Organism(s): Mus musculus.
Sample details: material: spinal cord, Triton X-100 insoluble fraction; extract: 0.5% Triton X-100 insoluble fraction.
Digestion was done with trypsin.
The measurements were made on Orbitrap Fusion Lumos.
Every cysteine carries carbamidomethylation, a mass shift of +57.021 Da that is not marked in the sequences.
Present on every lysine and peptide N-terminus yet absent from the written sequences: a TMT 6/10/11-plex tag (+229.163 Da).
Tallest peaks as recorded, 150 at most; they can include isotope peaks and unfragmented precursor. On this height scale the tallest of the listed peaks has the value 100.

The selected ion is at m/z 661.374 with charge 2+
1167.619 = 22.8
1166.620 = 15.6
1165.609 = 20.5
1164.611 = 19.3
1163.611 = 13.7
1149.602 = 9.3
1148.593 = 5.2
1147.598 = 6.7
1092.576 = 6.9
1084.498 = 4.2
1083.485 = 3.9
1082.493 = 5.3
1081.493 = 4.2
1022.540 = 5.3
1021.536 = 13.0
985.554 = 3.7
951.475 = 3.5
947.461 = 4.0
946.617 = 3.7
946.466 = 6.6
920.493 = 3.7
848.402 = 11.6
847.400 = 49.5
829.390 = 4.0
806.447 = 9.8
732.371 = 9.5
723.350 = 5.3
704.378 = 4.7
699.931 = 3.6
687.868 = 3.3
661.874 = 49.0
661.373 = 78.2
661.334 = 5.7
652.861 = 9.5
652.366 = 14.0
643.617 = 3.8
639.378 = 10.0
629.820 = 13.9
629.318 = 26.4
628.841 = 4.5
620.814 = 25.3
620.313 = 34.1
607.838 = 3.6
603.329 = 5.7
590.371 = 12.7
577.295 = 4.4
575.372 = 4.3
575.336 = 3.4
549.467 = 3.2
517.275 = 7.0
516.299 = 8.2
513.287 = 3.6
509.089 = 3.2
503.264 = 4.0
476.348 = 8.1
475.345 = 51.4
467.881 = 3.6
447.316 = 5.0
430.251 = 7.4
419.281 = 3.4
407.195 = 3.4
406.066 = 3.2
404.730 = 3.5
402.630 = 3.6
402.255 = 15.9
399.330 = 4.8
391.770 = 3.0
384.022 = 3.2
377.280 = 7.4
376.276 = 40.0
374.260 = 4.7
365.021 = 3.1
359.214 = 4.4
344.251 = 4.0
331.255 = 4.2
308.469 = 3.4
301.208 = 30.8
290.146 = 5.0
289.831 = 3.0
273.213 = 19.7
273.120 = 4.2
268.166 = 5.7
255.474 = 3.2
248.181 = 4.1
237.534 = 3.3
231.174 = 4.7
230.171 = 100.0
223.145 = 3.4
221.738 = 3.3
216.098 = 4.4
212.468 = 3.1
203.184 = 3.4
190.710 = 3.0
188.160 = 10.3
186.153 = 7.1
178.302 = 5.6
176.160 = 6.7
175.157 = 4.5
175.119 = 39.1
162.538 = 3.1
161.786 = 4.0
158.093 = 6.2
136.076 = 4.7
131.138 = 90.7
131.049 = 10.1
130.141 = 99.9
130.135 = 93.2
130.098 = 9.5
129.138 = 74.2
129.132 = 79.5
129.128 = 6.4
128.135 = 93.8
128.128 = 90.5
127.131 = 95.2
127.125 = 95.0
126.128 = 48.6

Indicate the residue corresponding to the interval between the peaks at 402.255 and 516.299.
The gap amounts to 114.044; the matching residue is asparagine (N) at residue mass 114.043.

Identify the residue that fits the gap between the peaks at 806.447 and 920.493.
That is a gap of 114.046, so it matches asparagine (N) (residue mass 114.043).

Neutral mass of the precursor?
Neutral mass = 2 × (m/z − 1.00728) = 1320.733 Da.

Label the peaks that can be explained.
376.276  y1
475.345  y2
590.371  y3
806.447  y5
920.493  y6
1021.536  y7
301.208  b1
402.255  b2
516.299  b3
603.329  b4
732.371  b5
847.400  b6
946.466  b7
829.390  b6-H2O
273.213  a1
374.260  a2
575.336  a4
704.378  a5
652.366  precursor-H2O²⁺
661.373  precursor²⁺
230.171  whole tag
126.128  reporter
127.125  reporter
127.131  reporter
128.128  reporter
128.135  reporter
129.128  reporter
129.132  reporter
129.138  reporter
130.135  reporter
130.141  reporter
131.138  reporter
231.174  whole tag+i
377.280  y1+i
476.348  y2+i
661.874  precursor²⁺+i
848.402  b6+i
947.461  b7+i
1022.540  y7+i

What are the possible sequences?
ATNSEDVK - 0.99

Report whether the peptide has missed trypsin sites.
There are none.

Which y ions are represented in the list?
y1, y2, y3, y5, y6 and y7.

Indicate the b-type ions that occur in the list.
b1, b2, b3, b4, b5, b6 and b7.